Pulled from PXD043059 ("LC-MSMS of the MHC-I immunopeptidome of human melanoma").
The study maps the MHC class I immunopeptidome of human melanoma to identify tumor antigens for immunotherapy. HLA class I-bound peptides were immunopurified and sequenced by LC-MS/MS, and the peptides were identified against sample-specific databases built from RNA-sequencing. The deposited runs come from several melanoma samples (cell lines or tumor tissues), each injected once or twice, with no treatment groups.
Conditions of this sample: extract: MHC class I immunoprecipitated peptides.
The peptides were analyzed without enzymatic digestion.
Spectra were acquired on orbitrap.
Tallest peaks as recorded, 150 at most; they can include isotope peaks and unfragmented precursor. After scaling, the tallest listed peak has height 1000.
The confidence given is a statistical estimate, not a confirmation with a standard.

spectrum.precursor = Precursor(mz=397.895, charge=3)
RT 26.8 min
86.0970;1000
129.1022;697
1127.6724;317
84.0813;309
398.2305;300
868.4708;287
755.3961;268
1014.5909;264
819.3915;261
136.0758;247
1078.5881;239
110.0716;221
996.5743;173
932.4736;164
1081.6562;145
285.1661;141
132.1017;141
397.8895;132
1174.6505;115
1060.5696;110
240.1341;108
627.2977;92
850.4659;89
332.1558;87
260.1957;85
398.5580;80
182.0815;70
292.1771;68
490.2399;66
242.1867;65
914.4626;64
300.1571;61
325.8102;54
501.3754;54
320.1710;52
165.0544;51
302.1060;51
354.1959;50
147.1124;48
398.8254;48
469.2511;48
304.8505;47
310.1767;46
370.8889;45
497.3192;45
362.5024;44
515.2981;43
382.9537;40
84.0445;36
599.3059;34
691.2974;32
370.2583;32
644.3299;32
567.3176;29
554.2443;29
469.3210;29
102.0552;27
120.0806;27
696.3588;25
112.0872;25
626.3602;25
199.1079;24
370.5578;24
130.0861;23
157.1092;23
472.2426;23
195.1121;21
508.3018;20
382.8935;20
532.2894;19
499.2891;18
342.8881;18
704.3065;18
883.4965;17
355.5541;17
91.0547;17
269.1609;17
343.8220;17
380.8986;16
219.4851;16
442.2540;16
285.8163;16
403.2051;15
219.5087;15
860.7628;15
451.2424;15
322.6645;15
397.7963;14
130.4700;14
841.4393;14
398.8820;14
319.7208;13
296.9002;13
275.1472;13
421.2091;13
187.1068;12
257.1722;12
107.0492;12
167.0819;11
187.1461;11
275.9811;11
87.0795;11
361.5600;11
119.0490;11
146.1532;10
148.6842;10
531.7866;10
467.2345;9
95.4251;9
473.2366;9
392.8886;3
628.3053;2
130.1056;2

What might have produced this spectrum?
RYM[Oxidation]SHKLKI
P(correct): 99%

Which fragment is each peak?
immonium K-NH3 84.08
immonium L/I 86.10
immonium H 110.07
immonium R-NH3 112.09
y1 132.10
immonium Y 136.08
y3^2 187.15
y2-H2O 242.19
y2 260.20
a2 292.18
y5^2 319.72
b2 320.17
b3-CH4SO 403.21
b4-CH4SO 490.24
y4 501.38
b4 554.24
b5-CH4SO 627.30
b5-CH4SO+i 628.31
b5 691.30
b6-CH4SO 755.40
b6 819.39
b7-H2O 914.46
b7 932.47
b8-CH4SO 996.57
b8 1060.57